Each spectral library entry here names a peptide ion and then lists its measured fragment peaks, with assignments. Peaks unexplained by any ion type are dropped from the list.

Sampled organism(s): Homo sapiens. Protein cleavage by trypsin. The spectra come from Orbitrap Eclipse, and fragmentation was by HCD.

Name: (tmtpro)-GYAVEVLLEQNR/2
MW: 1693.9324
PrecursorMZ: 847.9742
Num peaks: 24
136.076 28 imm(Y)
158.092 19 y(1)-17
175.119 100 y(1)
272.135 21 y(2)-17
300.155 9 internal AVE
305.214 71 tag ion
362.236 27 b(1)
400.194 17 y(3)-17
417.220 51 y(3)
463.219 10 internal YAVE
497.304 14 a(2)
525.298 17 b(2)
546.263 14 y(4)
596.336 40 b(3)
695.405 31 b(4)
772.431 17 y(6)
824.446 73 b(5)
871.498 39 y(7)
923.515 42 b(6)
1000.541 21 y(8)
1036.599 13 b(7)
1099.610 11 y(9)
1170.645 22 y(10)
1333.714 11 y(11)
Estimated probability: 99%